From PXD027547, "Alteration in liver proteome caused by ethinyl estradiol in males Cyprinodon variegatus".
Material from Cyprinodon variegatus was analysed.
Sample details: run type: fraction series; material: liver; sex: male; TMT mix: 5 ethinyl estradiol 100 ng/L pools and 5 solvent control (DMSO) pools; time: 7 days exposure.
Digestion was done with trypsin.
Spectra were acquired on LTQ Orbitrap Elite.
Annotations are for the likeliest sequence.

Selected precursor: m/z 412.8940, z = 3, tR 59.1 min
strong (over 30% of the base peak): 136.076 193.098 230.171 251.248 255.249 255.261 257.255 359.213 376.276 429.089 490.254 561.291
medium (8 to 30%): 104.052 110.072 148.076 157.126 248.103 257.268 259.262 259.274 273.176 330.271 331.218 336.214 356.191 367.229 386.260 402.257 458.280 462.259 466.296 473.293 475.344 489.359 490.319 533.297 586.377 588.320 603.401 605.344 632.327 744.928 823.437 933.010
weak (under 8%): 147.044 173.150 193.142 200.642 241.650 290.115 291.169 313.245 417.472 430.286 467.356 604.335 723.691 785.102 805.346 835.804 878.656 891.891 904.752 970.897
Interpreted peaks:
376.276  y1
490.319  y2
605.344  y3
359.213  b1
490.254  b2
561.291  b3
632.327  b4
473.293  y2-NH3
588.320  y3-NH3
331.218  a1
462.259  a2
533.297  a3
604.335  a4
104.052  M immonium
230.171  cleaved tag
Call: [TMT6plex]-EMAADNK[TMT6plex] - 0.98
Modified residues: a TMT 6/10/11-plex tag on the N-terminus and a TMT 6/10/11-plex tag on K7; Theoretical neutral mass: 1235.6586 Da; Error: +1.3 ppm; Matched intensity: 43%; Backbone bonds with an ion: 6 of 6; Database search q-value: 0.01; Residues whose order the peaks leave open: none